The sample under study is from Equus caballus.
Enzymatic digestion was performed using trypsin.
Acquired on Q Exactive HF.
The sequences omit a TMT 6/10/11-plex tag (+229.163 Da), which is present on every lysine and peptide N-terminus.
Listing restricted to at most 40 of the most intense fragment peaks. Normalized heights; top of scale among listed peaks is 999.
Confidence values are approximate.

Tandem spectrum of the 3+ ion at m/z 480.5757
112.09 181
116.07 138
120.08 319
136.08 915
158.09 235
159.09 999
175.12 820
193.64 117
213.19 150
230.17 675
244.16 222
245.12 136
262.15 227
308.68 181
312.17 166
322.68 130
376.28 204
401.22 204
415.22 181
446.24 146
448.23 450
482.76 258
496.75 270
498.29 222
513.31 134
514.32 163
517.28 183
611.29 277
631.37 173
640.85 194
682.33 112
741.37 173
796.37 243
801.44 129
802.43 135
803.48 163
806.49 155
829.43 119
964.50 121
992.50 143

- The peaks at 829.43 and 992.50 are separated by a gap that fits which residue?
  The two peaks differ by 163.07; this matches tyrosine (Y), residue mass 163.06.

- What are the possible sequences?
  REEGGAYWSR - confident

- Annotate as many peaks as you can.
  W immonium at 159.09, Y immonium at 136.08, y1 at 175.12, intact tag at 230.17, y3 at 448.23, y4 at 611.29, b7^2+ at 496.75, y7 at 796.37, y1-17 at 158.09, y2 at 262.15, b2-17 at 498.29, b6^2+ at 415.22, R-17 immonium at 112.09, b5-17 at 741.37, b7 at 992.50, y2-17 at 245.12, b3^2+ at 322.68, a6 at 801.44, a7 at 964.50, b6 at 829.43, b1^2+ at 193.64, y5 at 682.33

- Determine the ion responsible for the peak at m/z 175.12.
  m/z 175.12 is identified as y1, representing the last residue (R), charge 1+.